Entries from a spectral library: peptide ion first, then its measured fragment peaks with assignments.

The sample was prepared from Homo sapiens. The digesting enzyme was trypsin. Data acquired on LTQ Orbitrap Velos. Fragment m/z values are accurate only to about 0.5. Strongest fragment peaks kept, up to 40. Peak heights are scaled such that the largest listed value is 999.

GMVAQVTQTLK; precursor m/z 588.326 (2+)
173.00 ; intensité 80
201.00 ; intensité 144
288.04 ; intensité 170 [b3]
359.05 ; intensité 174 [b4]
361.13 ; intensité 287 [y3]
478.41 ; intensité 75
487.33 ; intensité 306 [b5]
489.21 ; intensité 235 [y4]
494.21 ; intensité 277 [y9++]
569.21 ; intensité 401 [b6-NH3]
569.97 ; intensité 578
570.91 ; intensité 200
572.26 ; intensité 89 [y5-H2O]
576.28 ; intensité 104
578.16 ; intensité 453
578.71 ; intensité 999
579.21 ; intensité 652 [parent-H2O++]
579.72 ; intensité 224
620.18 ; intensité 117
621.11 ; intensité 87
687.29 ; intensité 244 [b7]
689.34 ; intensité 275 [y6]
708.26 ; intensité 91
708.78 ; intensité 90
781.72 ; intensité 80
782.36 ; intensité 76
799.28 ; intensité 72 [y7-H2O]
800.26 ; intensité 89
815.30 ; intensité 230 [b8]
817.37 ; intensité 407 [y7]
886.32 ; intensité 89
887.29 ; intensité 106
888.45 ; intensité 435 [y8]
889.36 ; intensité 90 [y8 isotope]
916.39 ; intensité 79 [b9]
973.33 ; intensité 676
974.31 ; intensité 755
975.26 ; intensité 245
987.46 ; intensité 81 [y9]
1029.43 ; intensité 271 [b10]
Probability correct: 99%